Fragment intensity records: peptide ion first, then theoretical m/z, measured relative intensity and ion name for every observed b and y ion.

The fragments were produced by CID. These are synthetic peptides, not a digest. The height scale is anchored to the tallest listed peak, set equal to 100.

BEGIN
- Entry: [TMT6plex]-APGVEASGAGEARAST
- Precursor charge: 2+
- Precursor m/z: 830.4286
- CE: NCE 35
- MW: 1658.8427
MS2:
- {301.207, 32} <b1+>
- {398.260, 3} <b2+>
- {453.717, 3} <y10++>
- {455.282, 5} <b3+>
- {505.273, 32} <y5+>
- {554.350, 12} <b4+>
- {634.315, 4} <y6+>
- {680.329, 24} <y15++>
- {683.393, 26} <b5+>
- {691.337, 36} <y7+>
- {727.383, 12} <b14++>
- {754.430, 10} <b6+>
- {762.374, 10} <y8+>
- {770.899, 56} <b15++>
- {819.396, 6} <y9+>
- {841.462, 6} <b7+>
- {898.483, 5} <b8+>
- {906.428, 13} <y10+>
- {969.520, 10} <b9+>
- {977.465, 28} <y11+>
- {1026.542, 4} <b10+>
- {1106.507, 15} <y12+>
- {1155.584, 29} <b11+>
- {1205.576, 4} <y13+>
- {1226.621, 3} <b12+>
- {1262.597, 5} <y14+>
- {1359.650, 100} <y15+>
END

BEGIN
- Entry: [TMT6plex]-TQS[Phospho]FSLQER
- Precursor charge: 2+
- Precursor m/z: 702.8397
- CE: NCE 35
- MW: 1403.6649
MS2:
- {273.156, 5} <y4++>
- {304.162, 8} <y2+>
- {331.218, 12} <b1+>
- {432.220, 21} <y3+>
- {459.276, 20} <b2+>
- {473.705, 1} <y7++>
- {545.304, 24} <y4+>
- {626.275, 3} <b3+>
- {632.336, 43} <y5+>
- {773.343, 2} <b4+>
- {779.405, 100} <y6+>
- {860.375, 6} <b5+>
- {946.403, 27} <y7+>
- {973.459, 4} <b6+>
- {1074.462, 1} <y8+>
- {1101.518, 11} <b7+>
- {1230.561, 22} <b8+>
END

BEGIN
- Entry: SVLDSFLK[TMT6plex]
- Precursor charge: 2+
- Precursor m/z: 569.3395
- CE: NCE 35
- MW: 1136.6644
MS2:
- {187.108, 7} <b2+>
- {300.192, 9} <b3+>
- {362.234, 1} <y4++>
- {376.276, 98} <y1+>
- {415.219, 12} <b4+>
- {419.747, 2} <y5++>
- {476.289, 54} <y6++>
- {489.360, 100} <y2+>
- {502.251, 16} <b5+>
- {525.823, 8} <y7++>
- {636.428, 23} <y3+>
- {649.319, 52} <b6+>
- {723.460, 22} <y4+>
- {762.403, 44} <b7+>
- {838.487, 26} <y5+>
- {951.571, 7} <y6+>
END

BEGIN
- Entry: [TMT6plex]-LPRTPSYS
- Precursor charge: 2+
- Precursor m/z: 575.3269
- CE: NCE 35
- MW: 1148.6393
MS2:
- {269.113, 8} <y2+>
- {343.254, 50} <b1+>
- {349.232, 9} <b4++>
- {356.145, 2} <y3+>
- {440.307, 3} <b2+>
- {441.274, 21} <b6++>
- {453.198, 13} <y4+>
- {522.806, 47} <b7++>
- {554.246, 21} <y5+>
- {596.408, 5} <b3+>
- {697.456, 3} <b4+>
- {710.347, 2} <y6+>
- {807.400, 100} <y7+>
- {881.541, 5} <b6+>
- {1044.604, 2} <b7+>
END

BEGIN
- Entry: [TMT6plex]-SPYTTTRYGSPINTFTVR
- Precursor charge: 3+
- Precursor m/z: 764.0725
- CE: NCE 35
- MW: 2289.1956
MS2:
- {274.187, 2} <y2+>
- {317.202, 14} <b1+>
- {375.235, 1} <y3+>
- {414.255, 1} <b2+>
- {474.269, 3} <y8++>
- {517.785, 1} <y9++>
- {518.785, 15} <b7++>
- {522.303, 3} <y4+>
- {546.296, 2} <y10++>
- {577.318, 11} <b3+>
- {600.317, 2} <b8++>
- {623.351, 5} <y5+>
- {628.827, 5} <b9++>
- {672.343, 18} <b10++>
- {678.366, 11} <b4+>
- {705.878, 4} <y12++>
- {720.870, 6} <b11++>
- {737.394, 16} <y6+>
- {756.402, 2} <y13++>
- {777.412, 17} <b12++>
- {779.414, 7} <b5+>
- {806.926, 2} <y14++>
- {834.433, 22} <b13++>
- {850.478, 4} <y7+>
- {857.450, 6} <y15++>
- {880.461, 5} <b6+>
- {884.957, 17} <b14++>
- {938.981, 6} <y16++>
- {947.531, 24} <y8+>
- {958.491, 18} <b15++>
- {987.508, 100} <y17++>
- {1009.015, 21} <b16++>
- {1034.563, 8} <y9+>
- {1036.562, 6} <b7+>
- {1058.549, 20} <b17++>
- {1091.584, 12} <y10+>
- {1254.648, 13} <y11+>
- {1256.647, 3} <b9+>
END

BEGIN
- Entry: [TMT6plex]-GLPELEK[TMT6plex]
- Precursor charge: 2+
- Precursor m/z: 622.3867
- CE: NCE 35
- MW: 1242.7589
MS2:
- {287.192, 26} <b1+>
- {376.276, 22} <y1+>
- {400.276, 50} <b2+>
- {422.753, 2} <y5++>
- {497.328, 1} <b3+>
- {505.318, 9} <y2+>
- {618.402, 5} <y3+>
- {626.371, 3} <b4+>
- {739.455, 5} <b5+>
- {747.445, 3} <y4+>
- {844.498, 100} <y5+>
- {868.498, 16} <b6+>
- {957.582, 4} <y6+>
END

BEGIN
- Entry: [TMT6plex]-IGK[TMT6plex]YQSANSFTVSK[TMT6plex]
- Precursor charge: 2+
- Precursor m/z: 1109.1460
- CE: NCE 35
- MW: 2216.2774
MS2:
- {343.254, 5} <b1+>
- {376.276, 19} <y1+>
- {400.276, 1} <b2+>
- {463.308, 54} <y2+>
- {562.376, 23} <y3+>
- {603.866, 4} <b7++>
- {660.887, 13} <b8++>
- {663.424, 32} <y4+>
- {704.403, 9} <b9++>
- {730.883, 5} <y11++>
- {757.534, 48} <b3+>
- {777.938, 10} <b10++>
- {810.492, 27} <y5+>
- {828.461, 29} <b11++>
- {877.996, 12} <b12++>
- {897.524, 34} <y6+>
- {909.512, 13} <y12++>
- {920.597, 39} <b4+>
- {921.512, 29} <b13++>
- {938.022, 100} <y13++>
- {1011.567, 36} <y7+>
- {1048.656, 56} <b5+>
- {1082.604, 30} <y8+>
- {1135.688, 21} <b6+>
- {1169.636, 43} <y9+>
- {1206.725, 24} <b7+>
- {1297.695, 27} <y10+>
- {1320.768, 39} <b8+>
- {1407.800, 16} <b9+>
- {1460.758, 40} <y11+>
- {1554.868, 23} <b10+>
- {1655.916, 26} <b11+>
- {1754.984, 33} <b12+>
- {1818.016, 3} <y12+>
- {1842.016, 20} <b13+>
- {1875.038, 27} <y13+>
END

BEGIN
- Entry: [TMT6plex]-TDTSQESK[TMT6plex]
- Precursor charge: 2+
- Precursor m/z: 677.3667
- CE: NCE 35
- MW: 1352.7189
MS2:
- {331.218, 12} <b1+>
- {376.276, 15} <y1+>
- {446.245, 100} <b2+>
- {463.308, 57} <y2+>
- {547.292, 13} <b3+>
- {592.350, 35} <y3+>
- {634.325, 10} <b4+>
- {720.409, 10} <y4+>
- {762.383, 16} <b5+>
- {807.441, 24} <y5+>
- {891.426, 49} <b6+>
- {908.489, 100} <y6+>
- {978.458, 11} <b7+>
- {1023.516, 25} <y7+>
END

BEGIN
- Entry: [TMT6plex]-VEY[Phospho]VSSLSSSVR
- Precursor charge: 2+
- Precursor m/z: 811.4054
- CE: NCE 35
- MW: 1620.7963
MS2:
- {274.187, 4} <y2+>
- {324.687, 2} <y6++>
- {329.239, 43} <b1+>
- {361.219, 17} <y3+>
- {411.719, 3} <y8++>
- {448.251, 22} <y4+>
- {458.281, 100} <b2+>
- {535.283, 77} <y5+>
- {647.290, 2} <y11++>
- {648.367, 44} <y6+>
- {701.311, 39} <b3+>
- {735.400, 41} <y7+>
- {800.379, 36} <b4+>
- {822.432, 33} <y8+>
- {887.411, 21} <b5+>
- {921.500, 27} <y9+>
- {974.443, 15} <b6+>
- {1087.527, 23} <b7+>
- {1164.530, 53} <y10+>
- {1174.559, 7} <b8+>
- {1261.591, 3} <b9+>
- {1293.572, 38} <y11+>
- {1348.624, 10} <b10+>
- {1447.692, 12} <b11+>
END

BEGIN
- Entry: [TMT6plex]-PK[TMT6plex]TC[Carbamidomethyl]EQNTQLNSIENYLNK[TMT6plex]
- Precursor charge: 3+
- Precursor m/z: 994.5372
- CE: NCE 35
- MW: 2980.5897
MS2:
- {376.276, 16} <y1+>
- {393.268, 3} <b3++>
- {473.283, 9} <b4++>
- {490.319, 16} <y2+>
- {505.279, 1} <y6++>
- {537.805, 6} <b5++>
- {601.834, 12} <b6++>
- {603.403, 27} <y3+>
- {605.337, 3} <y8++>
- {658.855, 10} <b7++>
- {662.359, 1} <y9++>
- {684.481, 4} <b2+>
- {709.379, 24} <b8++>
- {718.901, 12} <y10++>
- {766.466, 15} <y4+>
- {773.408, 66} <b9++>
- {782.930, 4} <y11++>
- {785.529, 7} <b3+>
- {829.950, 60} <b10++>
- {833.454, 6} <y12++>
- {880.509, 43} <y5+>
- {886.972, 100} <b11++>
- {890.476, 4} <y13++>
- {930.488, 75} <b12++>
- {945.559, 22} <b4+>
- {954.505, 10} <y14++>
- {987.030, 3} <b13++>
- {1009.552, 40} <y6+>
- {1019.026, 4} <y15++>
- {1051.551, 34} <b14++>
- {1074.602, 13} <b5+>
- {1108.573, 22} <b15++>
- {1122.636, 21} <y7+>
- {1149.565, 4} <y17++>
- {1190.104, 34} <b16++>
- {1202.660, 12} <b6+>
- {1209.668, 24} <y8+>
- {1246.646, 30} <b17++>
- {1303.668, 30} <b18++>
- {1316.703, 7} <b7+>
- {1323.711, 24} <y9+>
- {1328.194, 3} <y18++>
- {1417.751, 10} <b8+>
- {1436.795, 13} <y10+>
- {1545.810, 10} <b9+>
- {1564.853, 7} <y11+>
- {1658.894, 10} <b10+>
- {1772.937, 3} <b11+>
- {1908.002, 1} <y14+>
END